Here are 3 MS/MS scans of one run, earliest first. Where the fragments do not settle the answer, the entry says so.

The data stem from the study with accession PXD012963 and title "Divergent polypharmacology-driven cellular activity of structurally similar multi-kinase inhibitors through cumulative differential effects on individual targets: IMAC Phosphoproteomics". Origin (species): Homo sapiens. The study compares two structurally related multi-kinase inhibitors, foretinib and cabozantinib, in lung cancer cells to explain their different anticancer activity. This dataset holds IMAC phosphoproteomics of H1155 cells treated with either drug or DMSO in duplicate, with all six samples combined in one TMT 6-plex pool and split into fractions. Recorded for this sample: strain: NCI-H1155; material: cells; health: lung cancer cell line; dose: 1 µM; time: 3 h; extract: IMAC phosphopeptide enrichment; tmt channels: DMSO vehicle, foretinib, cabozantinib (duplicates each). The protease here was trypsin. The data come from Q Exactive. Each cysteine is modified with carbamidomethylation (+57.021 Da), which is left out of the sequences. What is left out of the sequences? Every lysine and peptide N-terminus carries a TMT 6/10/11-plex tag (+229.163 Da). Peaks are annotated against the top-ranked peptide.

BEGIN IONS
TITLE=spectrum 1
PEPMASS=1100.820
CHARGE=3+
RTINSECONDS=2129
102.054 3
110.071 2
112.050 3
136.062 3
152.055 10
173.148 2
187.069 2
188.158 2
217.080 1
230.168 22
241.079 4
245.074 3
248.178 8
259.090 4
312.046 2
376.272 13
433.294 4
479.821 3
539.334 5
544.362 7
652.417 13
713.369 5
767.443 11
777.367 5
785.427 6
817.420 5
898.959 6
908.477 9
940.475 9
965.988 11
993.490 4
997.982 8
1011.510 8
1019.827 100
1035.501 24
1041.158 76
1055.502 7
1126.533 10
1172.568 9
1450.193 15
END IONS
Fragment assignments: 376.272: y1 | 539.334: y2 | 652.417: y3 | 767.443: y4 | 1011.510: y6 | 1126.533: y7 | 777.367: b4 | 817.420: b9²⁺ | 713.369: b4-CH4SO | 102.054: immonium E | 230.168: tag ion
Hits:
1. ERM(ox)DEEQKLY(ph)T(ph)DDEDDIYK selected as M+2 (0.85)
2. ERM(ox)DEEQ(deam)KLY(ph)T(ph)DDEDDIYK selected as M+1 (0.05)
Backbone bonds with an ion: 8 of 18
Protein match: Secretogranin-2 (SCG2, P13521)

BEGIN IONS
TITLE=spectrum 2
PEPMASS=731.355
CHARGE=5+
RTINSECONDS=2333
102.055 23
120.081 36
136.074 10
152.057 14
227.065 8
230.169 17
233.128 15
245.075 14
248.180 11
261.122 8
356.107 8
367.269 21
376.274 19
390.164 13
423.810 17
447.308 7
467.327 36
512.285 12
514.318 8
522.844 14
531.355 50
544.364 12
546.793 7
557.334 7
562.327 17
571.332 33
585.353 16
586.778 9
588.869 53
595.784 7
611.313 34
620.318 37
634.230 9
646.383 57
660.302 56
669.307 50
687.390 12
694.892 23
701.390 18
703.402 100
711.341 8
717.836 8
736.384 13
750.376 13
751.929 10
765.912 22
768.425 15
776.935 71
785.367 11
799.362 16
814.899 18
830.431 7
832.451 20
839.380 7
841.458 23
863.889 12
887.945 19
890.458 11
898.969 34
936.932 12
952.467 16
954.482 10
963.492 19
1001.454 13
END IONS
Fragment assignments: 376.274: y1 | 367.269: y2²⁺ | 423.810: y3²⁺ | 467.327: y4²⁺ | 531.355: y5²⁺ | 588.869: y6²⁺ | 646.383: y7²⁺ | 703.402: y8²⁺ | 776.935: y9²⁺ | 841.458: y10²⁺ | 898.969: y11²⁺ | 963.492: y12²⁺ | 669.307: b7²⁺ | 717.836: b8²⁺ | 799.362: b9²⁺ | 863.889: b10²⁺ | 522.844: y5-NH3²⁺ | 694.892: y8-NH3²⁺ | 768.425: y9-NH3²⁺ | 832.451: y10-H2O²⁺ | 890.458: y11-NH3²⁺ | 954.482: y12-H2O²⁺ | 512.285: b5-H3PO4²⁺ | 595.784: b6-H2O²⁺ | 620.318: b7-H3PO4²⁺ | 660.302: b7-H2O²⁺ | 750.376: b9-H3PO4²⁺ | 814.899: b10-H3PO4²⁺ | 936.932: b12-H3PO4²⁺ | 1001.454: b13-H3PO4²⁺ | 227.065: int ED-H2O | 233.128: int PY-CO | 245.075: int ED | 261.122: int PY | 390.164: int EPY | 634.230: int PYEED | 102.055: immonium E | 120.081: immonium F | 136.074: immonium Y | 230.169: tag ion
Hits:
1. KLS(ph)SS(ph)SEPYEEDEFNDDQSIKK selected as M+1 (0.30)
2. KLS(ph)S(ph)SSEPYEEDEFNDDQSIKK selected as M+1 (0.25)
3. KLSS(ph)S(ph)SEPYEEDEFNDDQSIKK selected as M+1 (0.25)
4. KLSS(ph)SS(ph)EPYEEDEFNDDQSIKK selected as M+1 (0.05)
Protein match: SWI/SNF-related matrix-associated actin-dependent regulator of chromatin subfamily A containing DEAD/H box 1 (SMARCAD1, Q9H4L7)

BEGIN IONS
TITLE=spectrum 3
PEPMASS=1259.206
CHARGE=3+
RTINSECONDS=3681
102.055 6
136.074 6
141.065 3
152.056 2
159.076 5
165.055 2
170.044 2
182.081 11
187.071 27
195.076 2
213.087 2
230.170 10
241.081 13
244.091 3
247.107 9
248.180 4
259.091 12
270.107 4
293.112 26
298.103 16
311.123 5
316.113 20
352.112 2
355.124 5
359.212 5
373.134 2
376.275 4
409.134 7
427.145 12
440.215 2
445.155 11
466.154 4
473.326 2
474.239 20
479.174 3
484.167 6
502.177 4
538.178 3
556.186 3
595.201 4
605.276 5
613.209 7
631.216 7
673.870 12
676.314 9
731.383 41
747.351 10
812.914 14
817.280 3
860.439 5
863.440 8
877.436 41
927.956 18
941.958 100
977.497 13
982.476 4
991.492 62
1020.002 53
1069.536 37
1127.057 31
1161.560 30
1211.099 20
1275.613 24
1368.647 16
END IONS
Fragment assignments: 182.081: y1 | 311.123: y2 | 359.212: b1 | 474.239: b2 | 605.276: b3 | 676.314: b4 | 747.351: b5 | 860.439: b6 | 673.870: b8²⁺ | 731.383: b9²⁺ | 812.914: b10²⁺ | 877.436: b11²⁺ | 941.958: b12²⁺ | 991.492: b13²⁺ | 1020.002: b14²⁺ | 1069.536: b15²⁺ | 1127.057: b16²⁺ | 293.112: y2-H2O | 479.174: y4-H2O | 1161.560: b17-H3PO4²⁺ | 1211.099: b18-H3PO4²⁺ | 1275.613: b19-H3PO4²⁺ | 1368.647: b21-H3PO4²⁺ | 159.076: int EG-CO | 187.071: int EG | 241.081: int EE-H2O | 244.091: int GEG | 259.091: int EE | 298.103: int EGE-H2O | 316.113: int EGE | 373.134: int EGEG | 445.155: int EGEE | 102.055: immonium E | 136.074: immonium Y | 230.170: tag ion
Hits:
1. EDMAALEKDYEEVGVDS(ph)VEGEGEEEGEEY selected as M+1 (0.99)
Backbone bonds with an ion: 17 of 28